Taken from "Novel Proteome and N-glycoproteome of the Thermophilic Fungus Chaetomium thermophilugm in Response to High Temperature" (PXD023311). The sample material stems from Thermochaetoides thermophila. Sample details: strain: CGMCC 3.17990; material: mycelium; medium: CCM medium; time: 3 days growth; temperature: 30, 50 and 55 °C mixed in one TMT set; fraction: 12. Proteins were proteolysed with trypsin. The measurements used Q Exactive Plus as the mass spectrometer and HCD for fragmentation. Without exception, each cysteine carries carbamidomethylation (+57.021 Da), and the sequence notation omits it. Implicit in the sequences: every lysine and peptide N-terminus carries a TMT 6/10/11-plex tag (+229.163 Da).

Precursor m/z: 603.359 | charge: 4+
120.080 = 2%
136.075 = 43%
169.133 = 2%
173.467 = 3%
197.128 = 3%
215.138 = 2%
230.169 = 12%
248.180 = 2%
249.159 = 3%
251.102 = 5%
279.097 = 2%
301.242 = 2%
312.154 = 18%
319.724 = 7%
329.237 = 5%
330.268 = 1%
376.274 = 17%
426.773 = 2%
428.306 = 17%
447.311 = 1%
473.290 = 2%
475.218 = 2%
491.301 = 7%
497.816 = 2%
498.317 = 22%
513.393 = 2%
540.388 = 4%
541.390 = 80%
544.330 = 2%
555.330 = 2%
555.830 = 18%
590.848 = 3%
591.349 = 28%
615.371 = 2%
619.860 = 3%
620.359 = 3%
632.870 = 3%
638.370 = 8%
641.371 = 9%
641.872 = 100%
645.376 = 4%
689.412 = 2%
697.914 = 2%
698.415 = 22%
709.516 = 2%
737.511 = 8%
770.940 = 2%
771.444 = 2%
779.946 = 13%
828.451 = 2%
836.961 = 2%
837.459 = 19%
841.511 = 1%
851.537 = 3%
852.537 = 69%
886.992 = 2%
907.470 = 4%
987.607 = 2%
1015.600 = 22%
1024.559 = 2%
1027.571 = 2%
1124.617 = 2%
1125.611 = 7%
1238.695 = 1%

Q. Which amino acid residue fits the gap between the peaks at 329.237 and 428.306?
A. Taking the difference yields 99.069, in agreement with valine (V), residue mass 99.068.

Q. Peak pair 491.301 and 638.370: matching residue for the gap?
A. The gap is 147.069, which matches phenylalanine (F), residue mass 147.068.

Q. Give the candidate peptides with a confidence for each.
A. VVLPVDYITADKFDK
Certainty: 99%

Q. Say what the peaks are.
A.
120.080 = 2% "Imm-F"
136.075 = 43% "Imm-Y"
169.133 = 2% "internal PV-28"
173.467 = 3% "?"
197.128 = 3% "internal PV"
215.138 = 2% "internal IT"
230.169 = 12% "cleaved tag"
248.180 = 2% "?"
249.159 = 3% "?"
251.102 = 5% "internal DY-28"
279.097 = 2% "internal DY"
301.242 = 2% "a1"
312.154 = 18% "internal PVD"
319.724 = 7% "?"
329.237 = 5% "b1"
330.268 = 1% "?"
376.274 = 17% "y1"
426.773 = 2% "?"
428.306 = 17% "b2"
447.311 = 1% "?"
473.290 = 2% "y2-18"
475.218 = 2% "internal PVDY"
491.301 = 7% "y2"
497.816 = 2% "?"
498.317 = 22% "y4(2+)"
513.393 = 2% "a3"
540.388 = 4% "?"
541.390 = 80% "b3"
544.330 = 2% "internal ADK"
555.330 = 2% "?"
555.830 = 18% "y5(2+)"
590.848 = 3% "?"
591.349 = 28% "y6(2+)"
615.371 = 2% "?"
619.860 = 3% "?"
620.359 = 3% "y3-18"
632.870 = 3% "y7-18(2+)"
638.370 = 8% "y3"
641.371 = 9% "?"
641.872 = 100% "y7(2+)"
645.376 = 4% "internal TADK"
689.412 = 2% "y8-18(2+)"
697.914 = 2% "?"
698.415 = 22% "y8(2+)"
709.516 = 2% "a5"
737.511 = 8% "b5"
770.940 = 2% "y9-18(2+)"
771.444 = 2% "y9-18(2+)+i"
779.946 = 13% "y9(2+)"
828.451 = 2% "y10-18(2+)"
836.961 = 2% "?"
837.459 = 19% "y10(2+)"
841.511 = 1% "?"
851.537 = 3% "?"
852.537 = 69% "b6"
886.992 = 2% "y11(2+)"
907.470 = 4% "?"
987.607 = 2% "a7"
1015.600 = 22% "b7"
1024.559 = 2% "?"
1027.571 = 2% "?"
1124.617 = 2% "?"
1125.611 = 7% "?"
1238.695 = 1% "?"

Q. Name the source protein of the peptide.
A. Phosphoglycerate kinase (CTHT_0037370, G0S7X8, Chaetomium thermophilum), residues 280 to 294.

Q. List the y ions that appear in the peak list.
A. y1, y2, y3, y4, y5, y6, y7, y8, y9, y10 and y11.

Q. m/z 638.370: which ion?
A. m/z 638.370 represents y3, namely the last 3 residues (FDK), charge 1+.

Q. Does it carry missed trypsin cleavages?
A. The missed-cleavage count is 1, with no cut after K12.